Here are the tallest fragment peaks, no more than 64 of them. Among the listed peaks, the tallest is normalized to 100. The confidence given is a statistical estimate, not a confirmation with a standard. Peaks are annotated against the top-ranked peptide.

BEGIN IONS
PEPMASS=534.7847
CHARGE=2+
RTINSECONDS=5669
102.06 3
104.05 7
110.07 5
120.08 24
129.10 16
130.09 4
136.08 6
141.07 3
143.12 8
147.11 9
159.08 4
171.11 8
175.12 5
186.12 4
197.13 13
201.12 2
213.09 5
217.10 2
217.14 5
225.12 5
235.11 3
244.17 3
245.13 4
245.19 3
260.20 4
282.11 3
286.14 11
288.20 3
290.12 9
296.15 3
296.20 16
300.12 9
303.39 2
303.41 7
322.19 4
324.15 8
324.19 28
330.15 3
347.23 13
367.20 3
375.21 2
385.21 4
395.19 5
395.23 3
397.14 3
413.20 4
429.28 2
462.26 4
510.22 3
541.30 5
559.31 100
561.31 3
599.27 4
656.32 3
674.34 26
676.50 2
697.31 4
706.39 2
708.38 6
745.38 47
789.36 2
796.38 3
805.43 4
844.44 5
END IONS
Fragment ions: y1 (147.11) | y2 (260.20) | y3 (347.23) | y4 (462.26) | y5 (559.31) | y6 (674.34) | y7 (745.38) | y8 (844.44) | b2 (225.12) | b3 (324.19) | b4 (395.23) | y1-H2O (129.10) | y1-NH3 (130.09) | y5-H2O (541.30) | y6-H2O (656.32) | a2 (197.13) | a3 (296.20) | VA-CO internal (143.12) | VA internal (171.11) | SL internal (201.12) | DP internal (213.09) | PDS-H2O internal (282.11) | VAD internal (286.14) | PDS internal (300.12) | PDSL internal (413.20)
Likeliest peptide: (pyro)-QLVADPDSLK
Conf.: 99%
Calculated monoisotopic mass: 1067.5499 Da; Mass error: +4.6 ppm; Intensity explained: 67%; Bond coverage: 8 of 9; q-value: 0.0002; Measured neutral mass: 1067.555 Da; Residues whose order the peaks leave open: Q1-L2

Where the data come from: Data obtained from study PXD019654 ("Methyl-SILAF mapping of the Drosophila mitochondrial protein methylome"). This one is from Drosophila melanogaster. Larvae grown on holidic food with light or isotope-labelled serine; total larval proteins reduced, alkylated, trypsin-digested, desalted on C18; LC-MS/MS on Q Exactive HF. Peptides were generated by digestion with trypsin. Fragmented using HCD.